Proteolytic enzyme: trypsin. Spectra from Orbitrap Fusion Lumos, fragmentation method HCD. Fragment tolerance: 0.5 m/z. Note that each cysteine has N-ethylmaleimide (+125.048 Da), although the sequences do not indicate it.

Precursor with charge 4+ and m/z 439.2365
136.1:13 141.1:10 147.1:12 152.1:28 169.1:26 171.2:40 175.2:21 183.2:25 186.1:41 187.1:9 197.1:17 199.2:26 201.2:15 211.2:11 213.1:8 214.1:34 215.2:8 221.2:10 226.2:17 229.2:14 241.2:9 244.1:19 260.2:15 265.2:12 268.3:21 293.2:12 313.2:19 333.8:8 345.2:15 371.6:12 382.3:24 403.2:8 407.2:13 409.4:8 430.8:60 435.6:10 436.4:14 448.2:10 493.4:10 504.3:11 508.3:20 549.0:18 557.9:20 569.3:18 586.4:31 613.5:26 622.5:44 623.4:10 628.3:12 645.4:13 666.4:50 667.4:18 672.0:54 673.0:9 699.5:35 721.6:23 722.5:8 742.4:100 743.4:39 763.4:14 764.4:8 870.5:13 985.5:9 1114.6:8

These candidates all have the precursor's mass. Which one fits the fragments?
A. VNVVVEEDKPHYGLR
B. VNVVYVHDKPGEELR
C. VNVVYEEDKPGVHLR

Which one? A, VNVVVEEDKPHYGLR. Ion matches (b and y): 19 for A, 7 for B and 7 for C.

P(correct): 99%
Peak labels: [(136.1, "Imm-Y"), (175.2, "y1"), (186.1, "a2"), (197.1, "b2-NH3"), (214.1, "b2"), (313.2, "b3"), (345.2, "y3"), (493.4, "b5-H2O or y8²⁺"), (508.3, "y4"), (549.0, "y9-H2O²⁺"), (557.9, "y9²⁺"), (613.5, "y10-H2O²⁺"), (622.5, "y10²⁺"), (628.3, "y5-NH3"), (645.4, "y5"), (672.0, "y11²⁺"), (721.6, "y12²⁺"), (742.4, "y6"), (743.4, "y6 isotope"), (870.5, "y7"), (985.5, "y8"), (1114.6, "y9")]